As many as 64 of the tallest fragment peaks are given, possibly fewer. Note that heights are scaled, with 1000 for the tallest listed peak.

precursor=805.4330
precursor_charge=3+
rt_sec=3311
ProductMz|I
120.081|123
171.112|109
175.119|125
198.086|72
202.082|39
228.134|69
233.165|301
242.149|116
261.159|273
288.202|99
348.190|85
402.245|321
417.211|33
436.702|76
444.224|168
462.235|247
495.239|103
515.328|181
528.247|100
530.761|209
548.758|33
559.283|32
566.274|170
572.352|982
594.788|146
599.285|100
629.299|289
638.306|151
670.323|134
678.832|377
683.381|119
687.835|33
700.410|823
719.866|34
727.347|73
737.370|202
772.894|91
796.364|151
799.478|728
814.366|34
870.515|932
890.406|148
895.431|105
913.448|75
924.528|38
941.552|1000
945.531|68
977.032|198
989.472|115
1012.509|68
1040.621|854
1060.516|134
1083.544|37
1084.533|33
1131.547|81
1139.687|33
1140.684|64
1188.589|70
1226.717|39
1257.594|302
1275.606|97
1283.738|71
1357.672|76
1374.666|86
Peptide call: FISNPPSM(+15.99)VAAGSVVAAVQGLNLR
Reliability: 99%
PTMs: oxidation on M8
Molecular formula: C106H176N30O32S
Precursor error: -0.7 ppm
Intensity explained: 76%
Bond coverage: 20 of 23
Protein's organism: Homo sapiens
Measured neutral mass: 2413.277 Da
Stretches of unproven order: F1-I2, P6-M8
Ion assignments:
  120.081 Imm-F
  171.112 internal VA
  175.119 y1
  202.082 internal SN
  228.134 internal VQ
  233.165 a2
  242.149 internal VAA
  261.159 b2
  288.202 y2
  348.190 b3
  402.245 y3
  444.224 b4-H2O
  462.235 b4
  515.328 y4
  528.247 internal PPSM(+15.99)V
  559.283 b5
  572.352 y5
  599.285 internal PPSM(+15.99)VA
  683.381 y6-NH3
  700.410 y6
  799.478 y7
  870.515 y8
  890.406 b8
  924.528 y9-NH3
  941.552 y9
  977.032 y20 2+
  989.472 b9
  1040.621 y10
  1060.516 b10
  1131.547 b11
  1139.687 y11
  1226.717 y12
  1257.594 b13-H2O
  1275.606 b13
  1283.738 y13
  1374.666 b14

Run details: Species sampled: Homo sapiens. Proteins were proteolysed with trypsin. The technique used to fragment the peptides was HCD.